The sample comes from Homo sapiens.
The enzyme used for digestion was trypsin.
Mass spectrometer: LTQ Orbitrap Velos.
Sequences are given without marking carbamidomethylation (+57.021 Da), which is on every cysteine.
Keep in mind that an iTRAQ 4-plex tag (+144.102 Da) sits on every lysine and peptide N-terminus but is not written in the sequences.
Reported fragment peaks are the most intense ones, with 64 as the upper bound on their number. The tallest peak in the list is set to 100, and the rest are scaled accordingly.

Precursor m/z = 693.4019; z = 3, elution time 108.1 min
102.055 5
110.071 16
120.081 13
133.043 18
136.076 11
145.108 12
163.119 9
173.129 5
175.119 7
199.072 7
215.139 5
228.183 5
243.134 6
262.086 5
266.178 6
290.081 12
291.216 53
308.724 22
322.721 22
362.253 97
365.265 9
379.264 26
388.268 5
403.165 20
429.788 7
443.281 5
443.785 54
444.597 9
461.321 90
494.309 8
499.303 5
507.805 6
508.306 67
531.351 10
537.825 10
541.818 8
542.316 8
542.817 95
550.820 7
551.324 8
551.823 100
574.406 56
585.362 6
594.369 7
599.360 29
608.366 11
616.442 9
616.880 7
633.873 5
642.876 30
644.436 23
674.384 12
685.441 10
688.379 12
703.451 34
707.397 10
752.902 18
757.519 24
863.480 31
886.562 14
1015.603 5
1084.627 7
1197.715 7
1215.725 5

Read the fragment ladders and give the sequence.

The precursor is at m/z 693.4019, its charge is 3+, and its neutral mass is 2077.184 Da.

y series from the C-terminal end, starting value H2O + H+ (19.018):
y1 291.216: +272.198 = K(+144.10)
y2 362.253: +71.037 = A
y3 461.321: +99.068 = V
y4 574.406: +113.085 = L/I
y5 703.451: +129.045 = E
y6 863.480: +160.029 = C(+57.02)
Subtract the last y ion from the whole peptide (MH+): 1214.71 = residues left unassigned

With a proton (1.007) as the starting point, the b ladder from the N-terminus reads:
b2 531.351: +530.344 = a gap that fits K(+144.10) + N, after taking off the terminal +144.10 (order open)
b3 644.436: +113.085 = L/I
b4 757.519: +113.083 = L/I
b5 886.562: +129.043 = E
b6 1015.603: +129.041 = E
b8 1215.725: +200.122 = a gap that fits L/I + S, or T + V (order open)

Sequence with mass gaps: <530.344>LLEE<200.122>CELVAK. Read L as L or I.

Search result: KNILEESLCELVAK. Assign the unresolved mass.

Gap 530.344 -> (itraq4)-K(itraq4)N (530.342)
Gap 200.122 -> SL (200.116)
The peptide's calculated mass is 2077.182 Da.

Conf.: very high
Fragment matches:
m/z 102.055: Imm-E
m/z 133.043: Imm-C(cam)
m/z 145.108: whole tag
m/z 215.139: LE-CO internal
m/z 243.134: LE internal
m/z 262.086: CE-CO internal
m/z 266.178: b2++
m/z 290.081: CE internal
m/z 291.216: y1+
m/z 322.721: b3++
m/z 362.253: y2+
m/z 379.264: b4++
m/z 403.165: LCE internal
m/z 443.785: b5++
m/z 461.321: y3+
m/z 499.303: b6-H2O++
m/z 508.306: b6++
m/z 531.351: b2+
m/z 542.817: b7-H2O++
m/z 551.823: b7++
m/z 574.406: y4+
m/z 599.360: b8-H2O++
m/z 608.366: b8++
m/z 616.442: a3+
m/z 644.436: b3+
m/z 685.441: y5-H2O+
m/z 688.379: b9++
m/z 703.451: y5+
m/z 752.902: b10++
m/z 757.519: b4+
m/z 863.480: y6+
m/z 886.562: b5+
m/z 1015.603: b6+
m/z 1084.627: b7-H2O+
m/z 1197.715: b8-H2O+
m/z 1215.725: b8+